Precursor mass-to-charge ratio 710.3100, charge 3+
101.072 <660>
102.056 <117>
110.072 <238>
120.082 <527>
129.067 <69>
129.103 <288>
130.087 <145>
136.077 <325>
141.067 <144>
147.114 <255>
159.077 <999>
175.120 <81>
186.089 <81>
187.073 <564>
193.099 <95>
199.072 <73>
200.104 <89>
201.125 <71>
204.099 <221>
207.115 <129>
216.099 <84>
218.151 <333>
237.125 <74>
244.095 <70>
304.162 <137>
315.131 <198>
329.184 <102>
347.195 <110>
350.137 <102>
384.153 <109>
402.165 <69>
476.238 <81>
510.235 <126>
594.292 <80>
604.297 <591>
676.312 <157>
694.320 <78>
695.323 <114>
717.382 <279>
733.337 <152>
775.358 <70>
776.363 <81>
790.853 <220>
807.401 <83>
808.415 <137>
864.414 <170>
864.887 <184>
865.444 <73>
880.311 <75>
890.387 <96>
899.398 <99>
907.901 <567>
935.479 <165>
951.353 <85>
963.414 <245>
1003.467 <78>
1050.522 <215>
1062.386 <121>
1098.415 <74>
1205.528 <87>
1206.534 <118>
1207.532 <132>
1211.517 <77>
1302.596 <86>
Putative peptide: DAQSFDYDHDAFLGAEEAK
Assignment confidence: 0.99
PTMs: none | Intensity explained: 70% | Bonds covered: 14 of 18 | Protein match: Calumenin (CALU, O43852) | Protein positions: 41-59 | Order taken from the database: D1-A2, D10-F12, G14-A15
Peak labels: 101.072 is imm. Q, 102.056 is imm. E, 110.072 is imm. H, 120.082 is imm. F, 129.067 is int GA, 129.103 is y1-H2O, 130.087 is y1-NH3, 136.077 is imm. Y, 147.114 is y1, 159.077 is a2, 187.073 is b2, 200.104 is int AQ, 201.125 is y2-NH3, 216.099 is int QS, 218.151 is y2, 315.131 is b3, 329.184 is y3-H2O, 347.195 is y3, 350.137 is int SFD, 384.153 is b4-H2O, 402.165 is b4, 476.238 is y4, 594.292 is y11++, 604.297 is y6, 717.382 is y7, 733.337 is y13++, 790.853 is y14++, 907.901 is y16++, 963.414 is y17-NH3++, 1050.522 is y10, 1062.386 is b9-NH3, 1302.596 is y12

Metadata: The sample was prepared from Homo sapiens. Recorded for this sample: strain: HMEC; material: cell line. The experiment used HCD for fragmentation.